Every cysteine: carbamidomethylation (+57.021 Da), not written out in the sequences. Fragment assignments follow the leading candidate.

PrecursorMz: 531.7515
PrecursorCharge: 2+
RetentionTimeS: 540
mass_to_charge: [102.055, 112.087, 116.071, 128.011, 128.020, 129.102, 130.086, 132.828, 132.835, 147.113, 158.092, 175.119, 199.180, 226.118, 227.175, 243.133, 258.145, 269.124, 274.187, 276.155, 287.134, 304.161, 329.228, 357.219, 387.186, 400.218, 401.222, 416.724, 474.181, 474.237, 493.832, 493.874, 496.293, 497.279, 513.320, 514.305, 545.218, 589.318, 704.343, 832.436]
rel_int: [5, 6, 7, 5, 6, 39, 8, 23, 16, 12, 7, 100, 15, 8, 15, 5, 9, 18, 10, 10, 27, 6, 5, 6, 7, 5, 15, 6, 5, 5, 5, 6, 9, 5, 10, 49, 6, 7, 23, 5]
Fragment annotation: y1 +K (147.113), y2 +E (276.155), y5 +AIE (589.318), y6 +D (704.343), y7 +K (832.436), y7^2 (416.724), y8^2 +D (474.237), b4 (474.181), b5 +A (545.218), y1-H2O (129.102), y1-NH3 (130.086), y2-H2O (258.145), y3-H2O (387.186), imm E (102.055)
Leading candidate: DDKDAIEEK, probability 99%
Mods: none | Chemical formula: C43H71N11O20 | Precursor mass error: +0.7 ppm | Matched intensity: 28% | Bond coverage: 7 of 8 | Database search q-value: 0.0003 | Protein: Lon protease homolog, mitochondrial (LONP1, P36776) | Location: 412-420

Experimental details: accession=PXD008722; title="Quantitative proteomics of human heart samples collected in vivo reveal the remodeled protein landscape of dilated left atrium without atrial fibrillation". This one is from Homo sapiens. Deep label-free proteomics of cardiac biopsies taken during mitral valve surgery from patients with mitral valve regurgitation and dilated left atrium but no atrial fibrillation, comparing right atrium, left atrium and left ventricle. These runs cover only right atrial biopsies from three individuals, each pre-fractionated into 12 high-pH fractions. Sample conditions: material: right atrium biopsy; clinical group: mitral valve regurgitation; fraction: 4. Peptides were generated by digestion with trypsin. Peptides were fragmented with HCD and the spectra were recorded on Q Exactive.